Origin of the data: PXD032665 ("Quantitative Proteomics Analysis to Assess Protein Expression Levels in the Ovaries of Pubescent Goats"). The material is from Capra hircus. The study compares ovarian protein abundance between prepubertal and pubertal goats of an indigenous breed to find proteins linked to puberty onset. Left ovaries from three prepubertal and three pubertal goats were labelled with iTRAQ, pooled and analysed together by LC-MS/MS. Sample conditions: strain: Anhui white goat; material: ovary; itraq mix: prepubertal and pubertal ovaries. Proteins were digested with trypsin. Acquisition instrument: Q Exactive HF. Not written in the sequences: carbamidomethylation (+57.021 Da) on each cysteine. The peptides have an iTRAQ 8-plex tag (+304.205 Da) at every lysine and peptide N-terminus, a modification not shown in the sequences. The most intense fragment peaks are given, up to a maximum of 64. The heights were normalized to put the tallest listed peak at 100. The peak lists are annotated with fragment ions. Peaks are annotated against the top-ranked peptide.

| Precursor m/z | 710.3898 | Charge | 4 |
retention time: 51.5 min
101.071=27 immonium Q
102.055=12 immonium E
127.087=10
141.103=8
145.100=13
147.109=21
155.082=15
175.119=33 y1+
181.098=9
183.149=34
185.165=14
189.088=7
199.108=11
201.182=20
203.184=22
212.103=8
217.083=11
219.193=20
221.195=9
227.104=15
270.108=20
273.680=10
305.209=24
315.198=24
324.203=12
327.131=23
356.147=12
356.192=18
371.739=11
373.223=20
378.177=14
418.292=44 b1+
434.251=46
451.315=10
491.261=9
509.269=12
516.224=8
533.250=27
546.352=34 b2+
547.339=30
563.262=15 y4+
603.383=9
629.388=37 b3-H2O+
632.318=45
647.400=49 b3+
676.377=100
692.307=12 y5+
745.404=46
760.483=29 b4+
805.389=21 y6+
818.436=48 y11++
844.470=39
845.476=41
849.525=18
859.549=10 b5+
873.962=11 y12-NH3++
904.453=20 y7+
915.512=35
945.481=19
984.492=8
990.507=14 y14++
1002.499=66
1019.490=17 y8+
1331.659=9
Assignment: LQTLVSEQPSKDVLEQMER
Conf.: secure
Runners-up: none
Elemental formula: C108[13C]14H208N32[15N]2O40S; Precursor mass error: -4.1 ppm; Explained intensity: 30%; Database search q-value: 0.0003; Order not fixed by the main ion series: S6-Q8, P9-K11, Q16-E18